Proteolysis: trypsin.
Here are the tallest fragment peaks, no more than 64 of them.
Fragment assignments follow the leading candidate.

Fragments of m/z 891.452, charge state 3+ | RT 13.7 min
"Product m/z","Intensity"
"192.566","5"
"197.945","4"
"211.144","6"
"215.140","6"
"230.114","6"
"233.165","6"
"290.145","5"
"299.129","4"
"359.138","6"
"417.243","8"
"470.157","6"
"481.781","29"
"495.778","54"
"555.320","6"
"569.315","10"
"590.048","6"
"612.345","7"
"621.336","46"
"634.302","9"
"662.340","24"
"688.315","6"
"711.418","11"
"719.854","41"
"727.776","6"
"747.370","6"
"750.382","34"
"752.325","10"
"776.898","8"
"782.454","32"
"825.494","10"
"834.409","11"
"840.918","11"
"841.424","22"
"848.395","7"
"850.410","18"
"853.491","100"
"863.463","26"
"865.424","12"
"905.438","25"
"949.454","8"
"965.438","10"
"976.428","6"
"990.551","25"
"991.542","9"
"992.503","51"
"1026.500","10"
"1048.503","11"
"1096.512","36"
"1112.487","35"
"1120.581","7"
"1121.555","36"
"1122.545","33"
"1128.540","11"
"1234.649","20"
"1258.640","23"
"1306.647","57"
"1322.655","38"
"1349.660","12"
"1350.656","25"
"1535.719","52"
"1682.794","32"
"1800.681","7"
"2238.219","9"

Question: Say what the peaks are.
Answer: 417.243 [y3 +LER], 621.336 [y5 +GF], 750.382 [y6 +E], 863.463 [y7 +I], 992.503 [y8 +E], 1121.555 [y9 +E], 1234.649 [y10 +L], 1349.660 [y11 +D], 1535.719 [y13 +GE], 1682.794 [y14 +F], 612.345 [b5], 711.418 [b6 +V], 782.454 [b7 +A], 853.491 [b8 +A], 990.551 [b9 +H], 495.778 [b9^2+], 569.315 [b10^2+ +F], 662.340 [b12^2+ +GE], 719.854 [b13^2+ +D], 840.918 [b15^2+ +LE], 905.438 [b16^2+ +E], 1026.500 [b18^2+ +IE], 1128.540 [b20^2+ +GF], 1120.581 [b10-17], 1306.647 [b12-17], 825.494 [a8], 841.424 [b15^2+ isotope]

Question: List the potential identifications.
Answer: IRDNIVAAHFGEDLEEIEGFLER 0.99